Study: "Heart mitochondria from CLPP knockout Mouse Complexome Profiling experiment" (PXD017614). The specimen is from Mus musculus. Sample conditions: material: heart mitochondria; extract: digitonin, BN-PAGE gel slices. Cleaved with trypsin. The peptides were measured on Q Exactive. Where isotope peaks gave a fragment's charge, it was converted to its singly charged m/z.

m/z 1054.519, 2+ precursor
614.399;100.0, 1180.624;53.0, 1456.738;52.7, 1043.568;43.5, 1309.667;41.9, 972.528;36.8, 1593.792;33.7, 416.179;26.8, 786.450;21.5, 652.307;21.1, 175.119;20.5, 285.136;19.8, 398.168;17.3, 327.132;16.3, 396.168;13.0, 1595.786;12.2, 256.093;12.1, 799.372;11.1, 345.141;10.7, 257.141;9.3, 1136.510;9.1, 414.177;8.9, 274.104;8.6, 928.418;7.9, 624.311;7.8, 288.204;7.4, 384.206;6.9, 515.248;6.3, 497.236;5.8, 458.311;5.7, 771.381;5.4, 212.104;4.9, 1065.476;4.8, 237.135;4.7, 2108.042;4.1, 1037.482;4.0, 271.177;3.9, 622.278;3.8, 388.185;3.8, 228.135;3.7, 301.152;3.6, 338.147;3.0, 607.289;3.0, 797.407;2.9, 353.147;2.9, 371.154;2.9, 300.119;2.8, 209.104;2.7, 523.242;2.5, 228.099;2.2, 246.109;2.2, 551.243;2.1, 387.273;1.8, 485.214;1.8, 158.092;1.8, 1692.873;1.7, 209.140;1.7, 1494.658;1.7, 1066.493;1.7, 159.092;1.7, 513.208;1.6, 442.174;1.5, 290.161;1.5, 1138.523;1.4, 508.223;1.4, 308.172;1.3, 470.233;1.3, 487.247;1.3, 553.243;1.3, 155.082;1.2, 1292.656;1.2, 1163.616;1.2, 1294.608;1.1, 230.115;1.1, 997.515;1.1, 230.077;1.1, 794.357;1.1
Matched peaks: 175.119 y1, 288.204 y2, 387.273 y3, 458.311 y4, 614.399 y6, 786.450 y8, 972.528 y9, 1043.568 y10, 1180.624 y11, 1309.667 y12, 1456.738 y13, 1593.792 y14, 797.407 y14(2+), 1692.873 y15, 274.104 b3, 345.141 b4, 416.179 b5, 515.248 b6, 652.307 b7, 799.372 b8, 928.418 b9, 1065.476 b10, 1136.510 b11, 158.092 y1-NH3, 271.177 y2-NH3, 256.093 b3-H2O, 327.132 b4-H2O, 398.168 b5-H2O, 497.236 b6-H2O, 246.109 a3, 388.185 a5, 624.311 a7, 771.381 a8, 1037.482 a10, 2108.042 parent, 209.104 internal-HA, 209.140 internal-VH-CO, 212.104 internal-GTA-H2O, 228.135 internal-GVA, 230.077 internal-GDG, 230.115 internal-GTA, 237.135 internal-VH, 257.141 internal-HF-CO, 285.136 internal-HF, 301.152 internal-GTAA, 308.172 internal-AVH, 338.147 internal-EHA, 384.206 internal-VHF, 396.168 internal-HFE-H2O, 414.177 internal-HFE, 485.214 internal-FEHA, 159.092 immonium W
Ranking: {"DGTAAVHFEHAWGDGVAVLR": "99%"}
Chemical formula: C94H138N28O28 | Theoretical neutral mass: 2107.0235 Da | Bond coverage: 15 of 19 | Species: Mus musculus | Precursor neutral mass: 2107.023 Da